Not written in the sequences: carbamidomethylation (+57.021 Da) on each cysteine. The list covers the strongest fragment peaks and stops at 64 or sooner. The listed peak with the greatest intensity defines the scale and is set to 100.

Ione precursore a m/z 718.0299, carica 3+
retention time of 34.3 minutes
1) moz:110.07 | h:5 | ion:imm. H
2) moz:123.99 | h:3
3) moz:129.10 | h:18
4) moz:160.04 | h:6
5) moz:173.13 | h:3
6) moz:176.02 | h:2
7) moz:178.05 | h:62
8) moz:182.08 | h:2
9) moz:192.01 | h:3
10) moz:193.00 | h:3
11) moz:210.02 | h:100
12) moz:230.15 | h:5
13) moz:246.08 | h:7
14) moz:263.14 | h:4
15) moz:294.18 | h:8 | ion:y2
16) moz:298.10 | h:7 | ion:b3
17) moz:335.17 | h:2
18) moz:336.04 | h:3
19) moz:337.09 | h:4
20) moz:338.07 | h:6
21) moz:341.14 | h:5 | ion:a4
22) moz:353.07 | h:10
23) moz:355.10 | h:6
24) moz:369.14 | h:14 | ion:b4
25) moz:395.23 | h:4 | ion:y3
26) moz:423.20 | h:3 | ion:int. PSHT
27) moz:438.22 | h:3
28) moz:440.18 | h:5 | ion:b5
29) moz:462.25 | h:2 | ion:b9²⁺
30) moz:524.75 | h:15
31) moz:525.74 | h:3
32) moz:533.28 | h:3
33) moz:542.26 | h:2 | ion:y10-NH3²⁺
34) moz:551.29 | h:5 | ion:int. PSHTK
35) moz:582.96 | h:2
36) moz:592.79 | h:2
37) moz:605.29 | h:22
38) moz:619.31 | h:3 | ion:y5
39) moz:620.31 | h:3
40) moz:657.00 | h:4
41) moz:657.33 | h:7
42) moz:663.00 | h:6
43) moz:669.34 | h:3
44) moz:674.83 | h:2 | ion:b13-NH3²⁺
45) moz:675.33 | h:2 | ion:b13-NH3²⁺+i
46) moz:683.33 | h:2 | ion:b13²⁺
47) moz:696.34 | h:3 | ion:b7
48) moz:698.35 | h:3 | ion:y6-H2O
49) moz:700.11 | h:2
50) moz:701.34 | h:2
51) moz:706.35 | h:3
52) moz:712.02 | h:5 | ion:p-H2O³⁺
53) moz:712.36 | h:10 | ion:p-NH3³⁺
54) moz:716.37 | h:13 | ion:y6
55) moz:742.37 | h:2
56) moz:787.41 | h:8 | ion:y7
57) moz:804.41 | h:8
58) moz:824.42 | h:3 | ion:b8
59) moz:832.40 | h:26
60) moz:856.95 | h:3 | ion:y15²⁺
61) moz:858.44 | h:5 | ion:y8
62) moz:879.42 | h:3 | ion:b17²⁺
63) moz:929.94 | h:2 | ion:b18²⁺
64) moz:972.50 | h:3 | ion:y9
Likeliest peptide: [Gln->pyro-Glu]-QDAAAKQKVEQNAAPSHTKF
Probability: 0.99
Other candidates: none close
Modified residues: cyclisation to pyroglutamate on the N-terminus; Calculated monoisotopic mass: 2151.0709 Da; Precursor error: -1.4 ppm; Explained intensity: 26%; Bond coverage: 13 of 19; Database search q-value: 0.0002; From protein: Small ribosomal subunit protein uS11m (MRPS11, P82912); Protein positions: 41-60; Species: Homo sapiens; Measured neutral mass: 2151.068 Da

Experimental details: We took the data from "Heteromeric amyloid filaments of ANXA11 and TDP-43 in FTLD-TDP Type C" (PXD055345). The sample was obtained from Homo sapiens. Experimental condition: material: prefrontal cortex, sarkosyl-insoluble filament extract; clinical group: FTLD-TDP type C; extract: sarkosyl-insoluble, chymotrypsin digest; fraction: 2. The digest was prepared with chymotrypsin. Fragmentation was carried out by HCD, with Q Exactive Plus as the instrument.